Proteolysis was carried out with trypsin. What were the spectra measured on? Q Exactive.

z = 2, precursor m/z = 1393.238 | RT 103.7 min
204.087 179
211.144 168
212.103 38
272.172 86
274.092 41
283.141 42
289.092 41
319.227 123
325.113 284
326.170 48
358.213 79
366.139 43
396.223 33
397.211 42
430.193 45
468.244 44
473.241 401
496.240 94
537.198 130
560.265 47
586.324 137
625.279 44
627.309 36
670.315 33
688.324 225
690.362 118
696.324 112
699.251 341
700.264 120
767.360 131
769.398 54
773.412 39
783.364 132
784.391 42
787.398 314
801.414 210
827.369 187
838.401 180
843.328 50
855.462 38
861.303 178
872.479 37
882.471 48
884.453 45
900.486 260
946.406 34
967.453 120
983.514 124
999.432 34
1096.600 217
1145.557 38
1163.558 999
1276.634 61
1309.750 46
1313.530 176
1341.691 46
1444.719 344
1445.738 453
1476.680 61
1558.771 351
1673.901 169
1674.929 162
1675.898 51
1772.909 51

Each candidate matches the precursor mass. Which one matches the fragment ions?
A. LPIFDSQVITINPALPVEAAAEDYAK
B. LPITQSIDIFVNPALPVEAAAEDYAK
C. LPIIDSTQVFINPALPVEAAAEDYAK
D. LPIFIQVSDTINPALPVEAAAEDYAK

Best fit: A

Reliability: firm, 98%
Peak assignments: 1163.558 y11 | 473.241 internal PIFD | 1558.771 y15 | 1444.719 y14 | 900.486 b8 | 1096.600 b10-H2O | 801.414 b7 | 838.401 y8 | 211.144 b2 | 586.324 b5 | 767.360 y7 | 967.453 y9 | 696.324 y6 | 496.240 y4 | 358.213 internal PIF | 1276.634 y12 | 1772.909 y17 | 882.471 b8-H2O | 326.170 internal PVE | 430.193 internal DSQV | 625.279 y5 | 468.244 internal PVEAA | 784.391 b7-NH3 | 397.211 internal PVEA | 283.141 internal NPA | 1145.557 y11-H2O | 212.103 internal NP | 396.223 internal INPA